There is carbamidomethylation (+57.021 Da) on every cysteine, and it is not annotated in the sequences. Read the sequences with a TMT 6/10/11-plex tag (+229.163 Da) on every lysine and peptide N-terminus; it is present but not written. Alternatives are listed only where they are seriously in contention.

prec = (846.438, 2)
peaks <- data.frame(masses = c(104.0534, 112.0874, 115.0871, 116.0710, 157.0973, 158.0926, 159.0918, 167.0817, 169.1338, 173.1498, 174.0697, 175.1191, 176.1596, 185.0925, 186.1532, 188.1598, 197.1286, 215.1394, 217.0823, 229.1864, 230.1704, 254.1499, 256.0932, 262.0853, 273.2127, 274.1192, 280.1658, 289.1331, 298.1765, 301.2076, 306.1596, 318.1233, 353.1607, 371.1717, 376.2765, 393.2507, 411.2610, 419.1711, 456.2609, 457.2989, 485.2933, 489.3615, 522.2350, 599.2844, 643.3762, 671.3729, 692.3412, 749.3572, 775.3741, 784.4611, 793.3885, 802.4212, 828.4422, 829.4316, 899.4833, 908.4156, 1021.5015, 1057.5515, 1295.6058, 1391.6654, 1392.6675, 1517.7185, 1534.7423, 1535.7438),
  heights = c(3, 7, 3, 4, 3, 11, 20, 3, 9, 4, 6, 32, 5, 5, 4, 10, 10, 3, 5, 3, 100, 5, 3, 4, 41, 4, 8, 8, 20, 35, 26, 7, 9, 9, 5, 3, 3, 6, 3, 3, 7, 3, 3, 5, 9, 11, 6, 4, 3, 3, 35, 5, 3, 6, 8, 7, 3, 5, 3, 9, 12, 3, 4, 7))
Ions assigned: 175.1191 y1 +R | 306.1596 y2 +M | 522.2350 y4 +SE | 692.3412 y6 +GL | 793.3885 y7 +T | 908.4156 y8 +D | 1021.5015 y9 +I | 1391.6654 y12 +PSW | 301.2076 b1 +A | 485.2933 b3 +PS | 671.3729 b4 +W | 784.4611 b5 +I | 899.4833 b6 +D | 1057.5515 b8 +TG | 158.0926 y1-NH3 | 289.1331 y2-NH3 | 775.3741 y7-H2O | 273.2127 a1 | 457.2989 a3 | 643.3762 a4 | 157.0973 internal PS-CO | 167.0817 internal PS-H2O | 185.0925 internal PS | 217.0823 internal DT | 274.1192 internal SW | 353.1607 internal PSW-H2O | 371.1717 internal PSW | 599.2844 internal PSWID | 104.0534 imm M | 112.0874 imm R-NH3 | 159.0918 imm W | 230.1704 cleaved tag | 1392.6675 y12 13C
Matches: {"APSWIDTGLSEMR": "99%"}
Mods: only the fixed ones
Calculated mass: 1690.8551 Da
Matched intensity: 73%
Cleavages seen: 10 of 12
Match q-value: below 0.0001
From protein: Alpha-crystallin B chain (Cryab, P23927)
Residues whose order the peaks leave open: P2-S3, S10-E11

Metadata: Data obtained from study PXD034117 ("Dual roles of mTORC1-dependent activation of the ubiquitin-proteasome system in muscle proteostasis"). Source organism: Mus musculus. Sample conditions: material: skeletal muscle. Protein cleavage by trypsin. Measured on Q Exactive HF.